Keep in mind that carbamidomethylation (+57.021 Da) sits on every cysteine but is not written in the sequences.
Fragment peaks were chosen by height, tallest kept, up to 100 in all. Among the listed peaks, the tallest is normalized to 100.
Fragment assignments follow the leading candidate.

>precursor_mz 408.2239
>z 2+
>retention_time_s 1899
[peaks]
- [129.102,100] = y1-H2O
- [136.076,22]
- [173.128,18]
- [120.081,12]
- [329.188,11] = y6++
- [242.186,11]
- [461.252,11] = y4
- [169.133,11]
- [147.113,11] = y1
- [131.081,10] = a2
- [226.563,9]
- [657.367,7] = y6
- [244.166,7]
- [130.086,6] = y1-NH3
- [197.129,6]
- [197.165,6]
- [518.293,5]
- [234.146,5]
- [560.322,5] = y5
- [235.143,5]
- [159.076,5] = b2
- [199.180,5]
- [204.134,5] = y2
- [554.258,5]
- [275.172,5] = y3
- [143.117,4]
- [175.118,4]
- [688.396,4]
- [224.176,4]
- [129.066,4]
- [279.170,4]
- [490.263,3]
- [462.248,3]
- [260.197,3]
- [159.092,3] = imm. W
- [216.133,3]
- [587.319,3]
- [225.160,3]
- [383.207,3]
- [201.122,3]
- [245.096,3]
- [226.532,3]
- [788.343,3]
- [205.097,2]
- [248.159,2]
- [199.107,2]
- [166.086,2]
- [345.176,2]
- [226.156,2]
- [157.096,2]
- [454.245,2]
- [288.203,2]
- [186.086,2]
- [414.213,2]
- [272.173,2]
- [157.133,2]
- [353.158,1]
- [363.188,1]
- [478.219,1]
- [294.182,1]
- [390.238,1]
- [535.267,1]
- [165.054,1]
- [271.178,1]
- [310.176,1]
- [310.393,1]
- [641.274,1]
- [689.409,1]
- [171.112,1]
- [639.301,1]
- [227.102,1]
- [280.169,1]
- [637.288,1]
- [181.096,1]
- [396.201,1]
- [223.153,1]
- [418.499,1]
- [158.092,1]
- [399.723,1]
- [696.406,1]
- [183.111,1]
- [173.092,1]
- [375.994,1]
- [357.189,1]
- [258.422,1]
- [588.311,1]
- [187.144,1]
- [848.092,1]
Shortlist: {"GTPVWAGK": "confident"}
Modified residues: none
Chemical formula: C38H58N10O10
Protein's organism: Fervidobacterium changbaicum
Observed mass: 814.433 Da
Residues the ladder does not order: G1-T2

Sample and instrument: Material from Fervidobacterium changbaicum was analysed. Comparative shotgun proteomics of the thermophilic bacterium Fervidobacterium changbaicum CBS-1 grown anaerobically on chicken feather or glucose as sole carbon source. Cellular proteome and exoproteome were analysed to find enzymes involved in feather keratin degradation. Sample details: strain: CBS-1; genome: CP026721. Digested with trypsin. Which instrument? Orbitrap Exploris 480.